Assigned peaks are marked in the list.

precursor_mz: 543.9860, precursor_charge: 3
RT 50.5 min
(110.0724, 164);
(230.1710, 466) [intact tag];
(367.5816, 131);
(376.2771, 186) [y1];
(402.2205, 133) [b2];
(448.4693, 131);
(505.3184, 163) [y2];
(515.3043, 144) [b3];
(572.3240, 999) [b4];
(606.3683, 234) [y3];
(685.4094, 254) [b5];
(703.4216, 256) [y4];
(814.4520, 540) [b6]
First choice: [+229.1629]-GDLGIEIPTEK[+229.1629] (0.99)
Elemental formula: C67[13C]8H126N14[15N]2O23 | Theoretical neutral mass: 1628.9391 Da | Intensity explained: 89% | Bond coverage: 9 of 10 | Neutral mass: 1628.936 Da | Order not shown by the fragments: G1-D2

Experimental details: The sample originates from Danio rerio. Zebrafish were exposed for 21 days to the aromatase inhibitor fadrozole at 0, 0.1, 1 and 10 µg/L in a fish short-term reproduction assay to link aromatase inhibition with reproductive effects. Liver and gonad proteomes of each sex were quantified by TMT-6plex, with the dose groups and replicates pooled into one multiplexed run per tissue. The sample: material: testis; time: 21 days exposure. Enzyme used for proteolysis: trypsin. Acquisition was done on Q Exactive.